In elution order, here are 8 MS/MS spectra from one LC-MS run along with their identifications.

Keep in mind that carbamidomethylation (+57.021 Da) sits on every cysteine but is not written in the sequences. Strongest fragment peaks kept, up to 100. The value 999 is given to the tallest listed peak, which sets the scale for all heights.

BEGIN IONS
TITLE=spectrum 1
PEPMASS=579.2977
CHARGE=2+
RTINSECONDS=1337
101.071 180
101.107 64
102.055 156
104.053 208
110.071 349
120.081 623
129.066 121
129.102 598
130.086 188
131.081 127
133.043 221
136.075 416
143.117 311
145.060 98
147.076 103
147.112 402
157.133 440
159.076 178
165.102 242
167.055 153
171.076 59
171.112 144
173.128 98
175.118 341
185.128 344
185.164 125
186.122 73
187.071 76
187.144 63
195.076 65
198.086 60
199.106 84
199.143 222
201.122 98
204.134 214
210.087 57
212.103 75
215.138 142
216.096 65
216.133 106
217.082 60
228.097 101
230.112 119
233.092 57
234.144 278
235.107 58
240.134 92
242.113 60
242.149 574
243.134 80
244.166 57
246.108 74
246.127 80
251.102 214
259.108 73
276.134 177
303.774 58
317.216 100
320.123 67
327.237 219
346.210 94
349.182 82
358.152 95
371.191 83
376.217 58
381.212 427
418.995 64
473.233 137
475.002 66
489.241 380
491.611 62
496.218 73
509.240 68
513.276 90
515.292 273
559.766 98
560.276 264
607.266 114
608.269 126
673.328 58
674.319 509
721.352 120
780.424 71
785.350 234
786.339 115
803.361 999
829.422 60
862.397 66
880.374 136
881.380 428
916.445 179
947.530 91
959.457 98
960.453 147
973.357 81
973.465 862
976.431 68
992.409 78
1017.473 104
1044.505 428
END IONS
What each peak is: [(175.118, "y1"), (489.241, "y4"), (560.276, "y5"), (674.319, "y6"), (803.361, "y7"), (916.445, "y8"), (973.465, "y9"), (1044.505, "y10"), (185.128, "b2"), (242.149, "b3"), (785.350, "y7-18"), (786.339, "y7-17"), (157.133, "a2"), (371.191, "internal-AGIE"), (101.071, "imm. Q"), (102.055, "imm. E")]
Putative peptide: IAGIENAGQER
ID confidence: 99%
Other possibilities: none in contention
Precursor mass error: -2.4 ppm | Bonds covered: 8 of 10 | Protein match: Amine oxidase (LOC116308771, A0A6P8JBV1) | Order not shown by the fragments: G8-E10
Probable co-eluting peptide: GSTGSLNTGPSFDHTQK (3+, m/z 578.61): b2 145.060, y1 147.112, b3 246.108, y3 376.217, y4 513.276, y7 862.397, y8 959.457

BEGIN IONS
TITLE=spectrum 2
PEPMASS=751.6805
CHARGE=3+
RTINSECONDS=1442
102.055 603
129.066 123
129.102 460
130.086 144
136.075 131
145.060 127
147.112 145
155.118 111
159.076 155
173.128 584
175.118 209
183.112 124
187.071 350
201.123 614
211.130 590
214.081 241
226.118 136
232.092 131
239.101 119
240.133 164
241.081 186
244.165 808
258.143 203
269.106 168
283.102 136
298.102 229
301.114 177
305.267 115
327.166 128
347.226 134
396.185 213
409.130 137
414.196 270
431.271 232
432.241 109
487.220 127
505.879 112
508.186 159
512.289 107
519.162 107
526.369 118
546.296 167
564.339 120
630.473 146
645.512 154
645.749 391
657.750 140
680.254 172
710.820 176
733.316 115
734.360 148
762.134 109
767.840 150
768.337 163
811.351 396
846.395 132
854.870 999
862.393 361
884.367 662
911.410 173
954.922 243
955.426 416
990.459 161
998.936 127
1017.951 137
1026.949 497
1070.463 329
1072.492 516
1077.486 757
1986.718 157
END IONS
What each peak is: [(175.118, "y1"), (431.271, "y3"), (546.296, "y4"), (862.393, "y7"), (990.459, "y8"), (1077.486, "y9"), (767.840, "y13(2+)"), (811.351, "y14(2+)"), (854.870, "y15(2+)"), (911.410, "y16(2+)"), (954.922, "y17(2+)"), (1026.949, "y19(2+)"), (1070.463, "y20(2+)"), (201.123, "b2"), (258.143, "b3"), (487.220, "y8-17(2+)"), (1017.951, "y19-18(2+)"), (183.112, "b2-18"), (240.133, "b3-18"), (327.166, "b4-18"), (414.196, "b5-18"), (173.128, "a2"), (145.060, "internal-SG"), (214.081, "internal-SGS-18"), (232.092, "internal-SGS"), (768.337, "y13(2+) isotope"), (955.426, "y17(2+) isotope")]
Putative peptide: LSGSSLSSDDNLSQNSDDKQR
ID confidence: 99%
Other possibilities: none in contention
Precursor mass error: +1.9 ppm | Bonds covered: 14 of 20 | Protein match: Fermitin family homolog 2-like (LOC116308957, A0A6P8JGB6) | Order not shown by the fragments: D9-L12, N15-D17, K19-Q20

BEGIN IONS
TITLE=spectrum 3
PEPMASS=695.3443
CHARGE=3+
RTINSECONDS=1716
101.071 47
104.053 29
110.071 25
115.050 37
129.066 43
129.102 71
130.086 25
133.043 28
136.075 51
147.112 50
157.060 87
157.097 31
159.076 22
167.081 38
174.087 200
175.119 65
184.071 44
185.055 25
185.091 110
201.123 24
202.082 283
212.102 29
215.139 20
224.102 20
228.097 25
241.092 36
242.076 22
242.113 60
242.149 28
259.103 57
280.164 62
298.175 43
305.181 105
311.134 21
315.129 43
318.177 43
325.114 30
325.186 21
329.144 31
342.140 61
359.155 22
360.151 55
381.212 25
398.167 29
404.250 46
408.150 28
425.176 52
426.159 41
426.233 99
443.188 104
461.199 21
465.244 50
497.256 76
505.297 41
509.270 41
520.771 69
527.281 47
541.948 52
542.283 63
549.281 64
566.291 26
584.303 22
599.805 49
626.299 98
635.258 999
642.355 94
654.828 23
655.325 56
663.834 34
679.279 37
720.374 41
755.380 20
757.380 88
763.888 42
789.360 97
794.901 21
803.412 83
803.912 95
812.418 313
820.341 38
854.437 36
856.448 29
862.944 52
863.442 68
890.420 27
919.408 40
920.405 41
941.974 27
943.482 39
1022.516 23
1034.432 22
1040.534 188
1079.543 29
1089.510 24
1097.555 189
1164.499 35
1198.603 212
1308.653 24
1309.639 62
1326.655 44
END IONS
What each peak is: [(147.112, "y1"), (305.181, "y3"), (404.250, "y4"), (505.297, "y5"), (642.355, "y6"), (757.380, "y7"), (856.448, "y8"), (943.482, "y9"), (1040.534, "y10"), (520.771, "y10(2+)"), (1097.555, "y11"), (549.281, "y11(2+)"), (1198.603, "y12"), (599.805, "y12(2+)"), (1326.655, "y13"), (663.834, "y13(2+)"), (720.374, "y14(2+)"), (763.888, "y15(2+)"), (812.418, "y16(2+)"), (862.944, "y17(2+)"), (941.974, "y19(2+)"), (202.082, "b2"), (259.103, "b3"), (360.151, "b4"), (461.199, "b5"), (890.420, "b18(2+)"), (129.102, "y1-18"), (130.086, "y1-17"), (1022.516, "y10-18"), (1079.543, "y11-18"), (1308.653, "y13-18"), (654.828, "y13-18(2+)"), (655.325, "y13-17(2+)"), (755.380, "y15-17(2+)"), (803.412, "y16-18(2+)"), (803.912, "y16-17(2+)"), (184.071, "b2-18"), (185.055, "b2-17"), (241.092, "b3-18"), (242.076, "b3-17"), (342.140, "b4-18"), (443.188, "b5-18"), (1309.639, "b14-18"), (174.087, "a2"), (157.097, "internal-VG"), (159.076, "internal-GT"), (167.081, "internal-PS-18"), (185.091, "internal-PS"), (201.123, "internal-SL"), (224.102, "internal-GPS-18"), (242.113, "internal-GPS"), (242.149, "internal-LQ"), (280.164, "internal-PSL-18"), (298.175, "internal-PSL"), (426.233, "internal-PSLQ"), (527.281, "internal-PSLQT"), (584.303, "internal-PSLQTG"), (101.071, "imm. Q"), (110.071, "imm. H"), (863.442, "y17(2+) isotope")]
Putative peptide: NSGTTPSLQTGPSVDHTVGTK
ID confidence: 99%
Other possibilities: none in contention
Precursor mass error: -3.4 ppm | Bonds covered: 18 of 20 | Protein match: MAM and LDL-receptor class A domain-containing protein 2-like (LOC116297172, A0A6P8I808) | Order not shown by the fragments: N1-S2, G19-T20

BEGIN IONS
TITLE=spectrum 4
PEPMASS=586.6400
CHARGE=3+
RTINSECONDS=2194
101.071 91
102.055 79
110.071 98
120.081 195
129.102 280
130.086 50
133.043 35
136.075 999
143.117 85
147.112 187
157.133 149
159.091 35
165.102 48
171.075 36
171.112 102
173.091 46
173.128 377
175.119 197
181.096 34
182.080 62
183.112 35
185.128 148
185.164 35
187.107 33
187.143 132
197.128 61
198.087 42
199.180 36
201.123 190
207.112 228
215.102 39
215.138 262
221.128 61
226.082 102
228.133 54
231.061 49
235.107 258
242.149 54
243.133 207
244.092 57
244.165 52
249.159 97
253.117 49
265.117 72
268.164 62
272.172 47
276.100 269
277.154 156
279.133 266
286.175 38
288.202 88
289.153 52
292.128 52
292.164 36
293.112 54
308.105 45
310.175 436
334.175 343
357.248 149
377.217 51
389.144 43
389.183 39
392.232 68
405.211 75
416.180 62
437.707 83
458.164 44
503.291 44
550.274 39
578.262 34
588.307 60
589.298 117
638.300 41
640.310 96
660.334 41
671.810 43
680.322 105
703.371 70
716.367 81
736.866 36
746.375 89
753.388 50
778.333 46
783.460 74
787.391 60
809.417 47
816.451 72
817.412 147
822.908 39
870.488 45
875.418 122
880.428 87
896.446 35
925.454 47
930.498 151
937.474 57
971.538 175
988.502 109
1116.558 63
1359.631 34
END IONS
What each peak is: [(175.119, "y1"), (503.291, "y4"), (746.375, "y6"), (875.418, "y7"), (988.502, "y8"), (1116.558, "y9"), (1359.631, "y11"), (680.322, "y11(2+)"), (736.866, "y12(2+)"), (787.391, "y13(2+)"), (822.908, "y14(2+)"), (185.128, "b2"), (286.175, "b3"), (550.274, "y9-17(2+)"), (671.810, "y11-17(2+)"), (268.164, "b3-18"), (157.133, "a2"), (101.071, "imm. Q"), (102.055, "imm. E")]
Putative peptide: LATLNEQLENEAKER
ID confidence: 90%
Other possibilities: none in contention
Precursor mass error: +1.5 ppm | Bonds covered: 10 of 14 | Protein match: Myosin-10-like (LOC116307794, A0A6P8J216) | Order not shown by the fragments: N5-E6, N10-E11, A12-E14

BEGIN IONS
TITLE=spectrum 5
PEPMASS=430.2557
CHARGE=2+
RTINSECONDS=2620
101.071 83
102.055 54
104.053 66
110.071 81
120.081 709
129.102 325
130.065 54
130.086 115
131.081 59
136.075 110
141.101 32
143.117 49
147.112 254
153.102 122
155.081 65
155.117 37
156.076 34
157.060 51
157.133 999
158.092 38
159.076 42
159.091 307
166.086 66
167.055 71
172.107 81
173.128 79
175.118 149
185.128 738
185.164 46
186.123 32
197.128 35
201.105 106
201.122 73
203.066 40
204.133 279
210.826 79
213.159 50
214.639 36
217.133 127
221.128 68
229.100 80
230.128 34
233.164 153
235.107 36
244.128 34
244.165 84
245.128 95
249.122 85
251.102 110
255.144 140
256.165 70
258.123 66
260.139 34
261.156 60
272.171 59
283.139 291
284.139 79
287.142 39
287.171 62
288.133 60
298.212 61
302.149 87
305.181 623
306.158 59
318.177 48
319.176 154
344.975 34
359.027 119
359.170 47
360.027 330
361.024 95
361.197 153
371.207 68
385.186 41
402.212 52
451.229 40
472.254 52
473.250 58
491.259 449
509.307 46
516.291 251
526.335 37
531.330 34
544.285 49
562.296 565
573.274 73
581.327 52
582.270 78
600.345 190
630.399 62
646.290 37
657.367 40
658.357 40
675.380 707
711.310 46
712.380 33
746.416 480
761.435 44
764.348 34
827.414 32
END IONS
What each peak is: [(147.112, "y1"), (204.133, "y2"), (305.181, "y3"), (491.259, "y4"), (562.296, "y5"), (675.380, "y6"), (746.416, "y7"), (185.128, "b2"), (298.212, "b3"), (129.102, "y1-18"), (130.086, "y1-17"), (186.123, "y2-18"), (287.171, "y3-18"), (473.250, "y4-18"), (544.285, "y5-18"), (657.367, "y6-18"), (658.357, "y6-17"), (157.133, "a2"), (131.081, "internal-TG-28"), (159.076, "internal-TG"), (230.128, "internal-AW-28"), (256.165, "internal-ALA"), (258.123, "internal-AW"), (260.139, "internal-WT-28"), (288.133, "internal-WT"), (359.170, "internal-AWT"), (371.207, "internal-LAW"), (472.254, "internal-LAWT"), (159.091, "imm. W")]
Putative peptide: LALAWTGK
ID confidence: 99%
Other possibilities: none in contention
Precursor mass error: +0.6 ppm | Bonds covered: 7 of 7 | Protein match: Uncharacterized protein LOC116307005 (LOC116307005, A0A6P8J4T9) | Order not shown by the fragments: none

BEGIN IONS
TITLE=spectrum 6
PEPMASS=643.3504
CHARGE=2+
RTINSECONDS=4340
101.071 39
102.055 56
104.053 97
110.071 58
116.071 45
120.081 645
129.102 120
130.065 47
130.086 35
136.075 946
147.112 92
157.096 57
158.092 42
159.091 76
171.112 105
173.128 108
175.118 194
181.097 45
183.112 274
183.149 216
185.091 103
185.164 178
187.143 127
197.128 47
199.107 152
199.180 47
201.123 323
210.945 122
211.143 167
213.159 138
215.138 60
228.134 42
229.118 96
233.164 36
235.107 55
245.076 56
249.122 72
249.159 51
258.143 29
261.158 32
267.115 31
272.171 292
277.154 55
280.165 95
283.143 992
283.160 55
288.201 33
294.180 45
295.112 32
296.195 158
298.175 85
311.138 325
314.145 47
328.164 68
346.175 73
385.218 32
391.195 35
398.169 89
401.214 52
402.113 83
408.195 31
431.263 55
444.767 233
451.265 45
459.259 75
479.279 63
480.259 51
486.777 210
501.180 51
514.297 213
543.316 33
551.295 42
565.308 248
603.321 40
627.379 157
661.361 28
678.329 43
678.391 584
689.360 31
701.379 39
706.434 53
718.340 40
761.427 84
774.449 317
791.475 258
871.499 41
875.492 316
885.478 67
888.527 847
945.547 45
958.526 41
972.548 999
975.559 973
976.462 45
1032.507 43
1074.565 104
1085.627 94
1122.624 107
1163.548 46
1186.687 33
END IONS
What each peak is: [(175.118, "y1"), (288.201, "y2"), (451.265, "y3"), (565.308, "y4"), (678.391, "y5"), (791.475, "y6"), (888.527, "y7"), (444.767, "y7(2+)"), (975.559, "y8"), (1122.624, "y9"), (311.138, "b2"), (398.169, "b3"), (158.092, "y1-17"), (661.361, "y5-17"), (774.449, "y6-17"), (871.499, "y7-17"), (958.526, "y8-17"), (479.279, "y8-18(2+)"), (283.143, "a2"), (157.096, "internal-SP-28"), (183.149, "internal-PI-28"), (185.091, "internal-SP"), (211.143, "internal-PI"), (228.134, "internal-LN"), (235.107, "internal-FS"), (249.159, "internal-YL-28"), (277.154, "internal-YL"), (280.165, "internal-SPI-18"), (298.175, "internal-SPI"), (391.195, "internal-LNY"), (120.081, "imm. F"), (136.075, "imm. Y")]
Putative peptide: YFSPILNYLR
ID confidence: 99%
Other possibilities: none in contention
Precursor mass error: -0.3 ppm | Bonds covered: 9 of 9 | Protein match: BTB/POZ domain-containing protein KCTD5-like isoform X1 (LOC116295037, A0A6P8I137) | Order not shown by the fragments: none

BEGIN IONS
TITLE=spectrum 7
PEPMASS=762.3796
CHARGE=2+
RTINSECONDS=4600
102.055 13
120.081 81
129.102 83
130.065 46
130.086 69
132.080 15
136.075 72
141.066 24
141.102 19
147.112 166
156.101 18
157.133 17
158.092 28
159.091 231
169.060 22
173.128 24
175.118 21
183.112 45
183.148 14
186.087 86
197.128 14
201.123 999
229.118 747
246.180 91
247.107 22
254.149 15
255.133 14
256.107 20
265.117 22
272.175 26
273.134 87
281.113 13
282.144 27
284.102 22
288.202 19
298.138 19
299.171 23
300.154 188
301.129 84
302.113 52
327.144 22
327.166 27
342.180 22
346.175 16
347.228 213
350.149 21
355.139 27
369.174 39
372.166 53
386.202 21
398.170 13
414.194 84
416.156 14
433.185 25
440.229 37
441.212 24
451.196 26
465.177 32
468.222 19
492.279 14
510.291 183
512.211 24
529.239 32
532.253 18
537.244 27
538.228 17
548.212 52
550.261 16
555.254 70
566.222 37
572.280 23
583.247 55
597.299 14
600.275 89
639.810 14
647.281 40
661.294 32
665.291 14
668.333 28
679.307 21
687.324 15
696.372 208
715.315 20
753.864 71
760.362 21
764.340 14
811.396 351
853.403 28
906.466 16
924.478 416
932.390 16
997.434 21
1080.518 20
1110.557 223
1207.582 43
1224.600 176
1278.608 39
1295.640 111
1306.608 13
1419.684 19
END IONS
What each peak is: [(147.112, "y1"), (246.180, "y2"), (347.228, "y3"), (510.291, "y4"), (696.372, "y5"), (811.396, "y6"), (924.478, "y7"), (1110.557, "y8"), (1224.600, "y9"), (1295.640, "y10"), (229.118, "b2"), (300.154, "b3"), (414.194, "b4"), (600.275, "b5"), (129.102, "y1-18"), (130.086, "y1-17"), (492.279, "y4-18"), (906.466, "y7-18"), (1207.582, "y9-17"), (1278.608, "y10-17"), (639.810, "y10-17(2+)"), (282.144, "b3-18"), (583.247, "b5-17"), (997.434, "b8-17"), (201.123, "a2"), (386.202, "a4"), (572.280, "a5"), (753.864, "precursor-17(2+)"), (158.092, "internal-AN-28"), (186.087, "internal-AN"), (247.107, "internal-YT-18"), (265.117, "internal-YT"), (273.134, "internal-NW-28"), (299.171, "internal-LAN"), (301.129, "internal-NW"), (302.113, "internal-DW"), (350.149, "internal-WY"), (372.166, "internal-ANW"), (433.185, "internal-WYT-18"), (451.196, "internal-WYT"), (465.177, "internal-DWY"), (529.239, "internal-NWLD"), (550.261, "internal-WYTV"), (566.222, "internal-DWYT"), (136.075, "imm. Y"), (159.091, "imm. W")]
Putative peptide: DLANWLDWYTVK
ID confidence: 99%
Other possibilities: none in contention
Precursor mass error: -0.6 ppm | Bonds covered: 10 of 11 | Protein match: Aminopeptidase N-like (LOC116293747, A0A6P8HWU7) | Order not shown by the fragments: D1-L2

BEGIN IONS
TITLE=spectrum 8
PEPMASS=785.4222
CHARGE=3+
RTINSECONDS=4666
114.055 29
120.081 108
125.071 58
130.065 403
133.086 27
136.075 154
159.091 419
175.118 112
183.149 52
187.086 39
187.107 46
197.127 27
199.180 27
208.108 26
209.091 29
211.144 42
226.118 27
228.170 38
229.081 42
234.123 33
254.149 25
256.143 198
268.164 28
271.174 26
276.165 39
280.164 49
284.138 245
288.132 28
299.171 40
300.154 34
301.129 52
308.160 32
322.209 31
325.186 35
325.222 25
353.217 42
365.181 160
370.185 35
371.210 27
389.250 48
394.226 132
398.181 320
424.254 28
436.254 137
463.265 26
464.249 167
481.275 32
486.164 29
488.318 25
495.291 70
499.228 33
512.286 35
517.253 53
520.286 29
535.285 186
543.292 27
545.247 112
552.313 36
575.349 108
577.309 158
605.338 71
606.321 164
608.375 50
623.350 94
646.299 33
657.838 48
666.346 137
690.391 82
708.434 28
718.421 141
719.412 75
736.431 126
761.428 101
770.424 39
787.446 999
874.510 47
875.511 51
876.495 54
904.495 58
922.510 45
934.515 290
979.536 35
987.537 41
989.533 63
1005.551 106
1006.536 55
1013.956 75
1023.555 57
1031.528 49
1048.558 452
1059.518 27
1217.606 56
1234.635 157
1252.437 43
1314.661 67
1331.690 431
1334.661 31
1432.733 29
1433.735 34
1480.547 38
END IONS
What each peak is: [(175.118, "y1"), (276.165, "y2"), (389.250, "y3"), (520.286, "y4"), (577.309, "y5"), (690.391, "y6"), (787.446, "y7"), (394.226, "y7(2+)"), (934.515, "y8"), (1048.558, "y9"), (1234.635, "y10"), (1331.690, "y11"), (666.346, "y11(2+)"), (1432.733, "y12"), (226.118, "b2"), (325.186, "b3"), (481.275, "b5"), (552.313, "b6"), (623.350, "b7"), (736.431, "b8"), (922.510, "b9"), (1023.555, "b10"), (770.424, "y7-17"), (1031.528, "y9-17"), (1217.606, "y10-17"), (1314.661, "y11-17"), (657.838, "y11-17(2+)"), (208.108, "b2-18"), (209.091, "b2-17"), (308.160, "b3-17"), (365.181, "b4-17"), (463.265, "b5-18"), (464.249, "b5-17"), (535.285, "b6-17"), (605.338, "b7-18"), (606.321, "b7-17"), (718.421, "b8-18"), (719.412, "b8-17"), (904.495, "b9-18"), (1005.551, "b10-18"), (1006.536, "b10-17"), (708.434, "a8"), (183.149, "internal-PL-28"), (197.127, "internal-PV"), (211.144, "internal-PL"), (254.149, "internal-PVG"), (256.143, "internal-PW-28"), (268.164, "internal-PLG"), (284.138, "internal-PW"), (288.132, "internal-WT"), (299.171, "internal-GVAA"), (301.129, "internal-WN"), (353.217, "internal-PVGV"), (398.181, "internal-PWN"), (424.254, "internal-PVGVA"), (495.291, "internal-PVGVAA"), (499.228, "internal-TPWN"), (512.286, "internal-PLGMI"), (545.247, "internal-PWNF"), (120.081, "imm. F"), (159.091, "imm. W"), (1433.735, "y12 isotope")]
Putative peptide: QPVGVAALWTPWNFPLGMITR
ID confidence: 99%
Other possibilities: none in contention
Precursor mass error: +1.8 ppm | Bonds covered: 18 of 20 | Protein match: Succinate-semialdehyde dehydrogenase (LOC116301406, A0A6P8IHX6) | Order not shown by the fragments: Q1-P2, G4-V5

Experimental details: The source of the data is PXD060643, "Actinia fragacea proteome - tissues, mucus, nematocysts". This sample is of Actinia fragacea origin. SDT lysis with sonication (tissues homogenised), FASP with trypsin digestion, C18 desalting; nano-LC-MS/MS on PepMap C18 column, Q Exactive HF, positive mode, data-dependent top-15 acquisition. The peptides result from digestion with trypsin. Run on Q Exactive HF.